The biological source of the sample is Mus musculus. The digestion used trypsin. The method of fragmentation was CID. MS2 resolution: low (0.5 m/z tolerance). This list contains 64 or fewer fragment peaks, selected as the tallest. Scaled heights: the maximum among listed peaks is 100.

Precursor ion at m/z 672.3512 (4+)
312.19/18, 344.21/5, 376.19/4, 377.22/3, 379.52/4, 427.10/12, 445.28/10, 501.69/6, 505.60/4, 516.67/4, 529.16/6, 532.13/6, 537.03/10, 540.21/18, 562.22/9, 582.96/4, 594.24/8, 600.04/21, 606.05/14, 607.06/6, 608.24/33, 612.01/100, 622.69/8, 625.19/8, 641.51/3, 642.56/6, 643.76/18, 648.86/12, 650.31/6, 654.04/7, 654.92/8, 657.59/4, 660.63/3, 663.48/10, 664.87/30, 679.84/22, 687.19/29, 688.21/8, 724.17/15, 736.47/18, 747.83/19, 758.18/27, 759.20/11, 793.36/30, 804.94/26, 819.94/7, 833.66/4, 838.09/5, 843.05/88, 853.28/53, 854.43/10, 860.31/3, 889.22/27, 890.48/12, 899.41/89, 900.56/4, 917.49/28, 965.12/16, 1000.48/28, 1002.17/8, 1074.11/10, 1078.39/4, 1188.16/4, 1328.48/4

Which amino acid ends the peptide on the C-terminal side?
Arginine, R.

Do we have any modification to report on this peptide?
Yes, it bears a TMT 6/10/11-plex tag on the N-terminus and carbamidomethylation on C11.

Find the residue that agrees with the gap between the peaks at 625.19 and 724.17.
The residue matching the gap of 98.98 is valine (V), residue mass 99.07.

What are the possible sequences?
#1 [TMT6plex]-FFTVEPQHIPC[Carbamidomethyl]VLMAFLDHR: near certain

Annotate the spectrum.
612.01 -> y15³⁺, 899.41 -> b13²⁺, 843.05 -> b12²⁺, 853.28 -> b5, 608.24 -> b8²⁺, 664.87 -> b9²⁺, 793.36 -> b11²⁺, 687.19 -> y5, 917.49 -> y15²⁺, 1000.48 -> b15²⁺, 758.18 -> y6, 889.22 -> y7, 804.94 -> y13²⁺, 679.84 -> y11²⁺, 540.21 -> y4, 312.19 -> y2, 736.47 -> y12²⁺, 965.12 -> b14²⁺, 724.17 -> b4, 890.48 -> b13-H2O²⁺, 427.10 -> y3, 759.20 -> y6 M+1, 854.43 -> b5 M+1, 537.03 -> y13³⁺, 445.28 -> y7²⁺, 1074.11 -> b16²⁺, 1002.17 -> y8, 688.21 -> y5 M+1, 625.19 -> b3, 501.69 -> y8²⁺, 344.21 -> y5²⁺, 1188.16 -> b18²⁺, 1078.39 -> b7, 1328.48 -> b9, 379.52 -> y6²⁺

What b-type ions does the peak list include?
b3, b4, b5, b7, b8, b9, b11, b12, b13, b14, b15, b16 and b18.

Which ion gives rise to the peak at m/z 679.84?
The ion y11²⁺ accounts for m/z 679.84: the last 11 residues (PCVLMAFLDHR), charge 2+.

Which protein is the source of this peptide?
Exportin-T (Xpot, Q9CRT8), residues 513 to 532.

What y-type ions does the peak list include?
y2, y3, y4, y5, y6, y7, y8, y11, y12, y13 and y15.